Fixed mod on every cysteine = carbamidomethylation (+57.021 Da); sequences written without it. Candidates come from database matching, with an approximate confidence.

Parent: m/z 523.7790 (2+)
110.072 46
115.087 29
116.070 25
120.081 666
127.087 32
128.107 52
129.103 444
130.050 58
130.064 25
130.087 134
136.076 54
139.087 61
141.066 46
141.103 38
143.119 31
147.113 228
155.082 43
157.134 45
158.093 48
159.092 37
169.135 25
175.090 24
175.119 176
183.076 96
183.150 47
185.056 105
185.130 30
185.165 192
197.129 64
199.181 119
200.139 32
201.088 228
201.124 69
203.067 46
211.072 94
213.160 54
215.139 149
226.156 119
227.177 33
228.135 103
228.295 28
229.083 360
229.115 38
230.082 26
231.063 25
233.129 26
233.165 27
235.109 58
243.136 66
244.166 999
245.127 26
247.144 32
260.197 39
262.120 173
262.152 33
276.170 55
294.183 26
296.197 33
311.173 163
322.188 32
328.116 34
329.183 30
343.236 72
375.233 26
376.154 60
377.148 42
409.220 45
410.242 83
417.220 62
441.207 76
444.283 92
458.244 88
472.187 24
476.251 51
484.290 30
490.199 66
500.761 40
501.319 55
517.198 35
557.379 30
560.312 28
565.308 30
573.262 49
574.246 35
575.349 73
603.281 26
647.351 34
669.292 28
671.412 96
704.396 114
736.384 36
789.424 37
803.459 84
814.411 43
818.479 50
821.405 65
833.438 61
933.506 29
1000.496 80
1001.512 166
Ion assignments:
| m/z | ion |
|---|---|
| 147.113 | y1 |
| 244.166 | y2 |
| 343.236 | y3 |
| 444.283 | y4 |
| 671.412 | y6 |
| 818.479 | y7 |
| 933.506 | y8 |
| 229.083 | b2 |
| 376.154 | b3 |
| 490.199 | b4 |
| 603.281 | b5 |
| 129.103 | y1-18 |
| 130.087 | y1-17 |
| 226.156 | y2-18 |
| 211.072 | b2-18 |
| 472.187 | b4-18 |
| 201.088 | a2 |
| 311.173 | internal NIT-18 |
| 329.183 | internal NIT |
| 377.148 | internal DFN |
| 476.251 | internal FNIT |
| 120.081 | immonium F |
Candidates, best first:
1. (+42.01)-ADFNITVPK (0.85)
2. none of these (0.15)
PTMs: acetylation on the N-terminus
Formula: C48H75N11O15
Monoisotopic mass: 1045.5444 Da
Error: -0.9 ppm
Backbone bonds with an ion: 8 of 8
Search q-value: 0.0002
Protein: Dihydropteridine reductase (101742526, A0A8R2M6A5)
Taxon: Bombyx mori
Measured neutral mass: 1045.543 Da
Order not fixed by the main ion series: none

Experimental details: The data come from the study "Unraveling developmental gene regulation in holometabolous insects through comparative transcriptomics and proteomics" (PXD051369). organism=Bombyx mori. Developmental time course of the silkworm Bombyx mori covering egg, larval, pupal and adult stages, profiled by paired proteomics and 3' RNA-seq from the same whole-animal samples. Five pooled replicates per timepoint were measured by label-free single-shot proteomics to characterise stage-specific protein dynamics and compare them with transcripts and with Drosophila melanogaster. Sample conditions: material: whole animal; time: pupa, day 3 post-pupation; stage: pupa. The digesting enzyme was trypsin. Setup: Orbitrap Exploris 480, HCD.